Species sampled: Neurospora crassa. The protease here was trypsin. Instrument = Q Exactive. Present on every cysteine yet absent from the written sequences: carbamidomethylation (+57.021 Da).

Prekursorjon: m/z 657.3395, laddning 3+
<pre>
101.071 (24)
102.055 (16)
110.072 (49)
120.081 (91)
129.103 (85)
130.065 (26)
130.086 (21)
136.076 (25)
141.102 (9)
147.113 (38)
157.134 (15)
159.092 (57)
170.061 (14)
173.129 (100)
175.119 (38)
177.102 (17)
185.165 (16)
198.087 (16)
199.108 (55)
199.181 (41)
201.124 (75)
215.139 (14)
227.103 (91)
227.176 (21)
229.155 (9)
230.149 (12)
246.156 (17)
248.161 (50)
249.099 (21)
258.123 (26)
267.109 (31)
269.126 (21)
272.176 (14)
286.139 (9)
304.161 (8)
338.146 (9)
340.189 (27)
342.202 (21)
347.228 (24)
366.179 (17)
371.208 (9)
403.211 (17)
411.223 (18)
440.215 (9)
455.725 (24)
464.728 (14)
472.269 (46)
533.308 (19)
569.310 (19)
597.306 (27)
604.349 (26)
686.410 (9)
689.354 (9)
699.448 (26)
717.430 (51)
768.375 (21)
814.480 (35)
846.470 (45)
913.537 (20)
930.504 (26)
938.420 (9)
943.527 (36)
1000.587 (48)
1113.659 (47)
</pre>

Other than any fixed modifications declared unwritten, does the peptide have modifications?
No, none to report.

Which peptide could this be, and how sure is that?
- EKEHVEGFAPELAWVTK (0.99)

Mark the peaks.
120.081 [Imm-F], 129.103 [y1-H2O], 159.092 [Imm-W], 717.430 [y6], 248.161 [y2], 110.072 [Imm-H], 472.269 [y8^2+], 846.470 [y7], 147.113 [y1], 943.527 [y8], 597.306 [internal-PELAW], 340.189 [internal-PEL], 604.349 [y5], 347.228 [y3], 130.086 [y1-NH3], 533.308 [y4], 411.223 [internal-APEL], 366.179 [internal-EHV], 102.055 [a1], 230.149 [a2], 286.139 [internal-VEG], 371.208 [internal-LAW]